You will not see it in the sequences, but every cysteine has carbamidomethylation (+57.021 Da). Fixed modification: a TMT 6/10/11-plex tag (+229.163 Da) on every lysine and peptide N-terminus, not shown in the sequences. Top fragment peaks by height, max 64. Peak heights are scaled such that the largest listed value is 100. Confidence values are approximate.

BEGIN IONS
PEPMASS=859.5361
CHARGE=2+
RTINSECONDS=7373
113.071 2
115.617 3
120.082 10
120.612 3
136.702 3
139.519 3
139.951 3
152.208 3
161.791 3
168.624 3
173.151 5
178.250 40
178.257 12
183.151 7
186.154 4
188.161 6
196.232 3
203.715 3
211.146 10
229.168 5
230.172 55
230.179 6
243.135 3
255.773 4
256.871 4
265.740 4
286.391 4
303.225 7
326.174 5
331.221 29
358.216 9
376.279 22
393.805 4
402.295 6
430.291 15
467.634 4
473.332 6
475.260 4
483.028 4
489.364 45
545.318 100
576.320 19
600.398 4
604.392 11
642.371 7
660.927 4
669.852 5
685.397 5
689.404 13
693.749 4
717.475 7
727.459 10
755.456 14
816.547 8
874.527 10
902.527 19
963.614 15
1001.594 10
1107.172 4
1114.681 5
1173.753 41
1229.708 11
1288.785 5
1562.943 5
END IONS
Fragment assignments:
545.318  b3
230.172  tag ion
489.364  y2
1173.753  y8
331.221  b1
376.279  y1
902.527  b6
963.614  y6
430.291  b2
755.456  b5
1229.708  b9
604.392  y3
1001.594  b7
120.082  immonium F
727.459  a5
211.146  internal PL
874.527  a6
358.216  internal PLF
816.547  y5
642.371  b4
183.151  internal PL-CO
303.225  a1
717.475  y4
402.295  a2
1114.681  b8
326.174  internal DPL
685.397  internal PLFVLD
1288.785  y9
475.260  internal FVLD
First choice: TVDPLFVLDLK
Confidence in the match: 99%
PTMs: only the fixed ones; Molecular formula: C76[13C]8H138N14[15N]2O21; Precursor error: +8.4 ppm; Protein: Secreted protein (Dhaf_3465, B8FQ22); Protein positions: 464-474; Protein's organism: Desulfitobacterium hafniense; Precursor neutral mass: 1717.058 Da; Order taken from the database: none

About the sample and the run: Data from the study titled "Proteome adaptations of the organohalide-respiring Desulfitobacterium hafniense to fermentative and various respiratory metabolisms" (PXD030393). Sample source (organism): Desulfitobacterium hafniense DCB-2. Experimental condition: strain: DCB-2; material: cells; extract: OFF-Gel peptide fraction; fraction: 01. Digestion was done with trypsin. Precursors were fragmented using HCD; instrument: Orbitrap Fusion Lumos.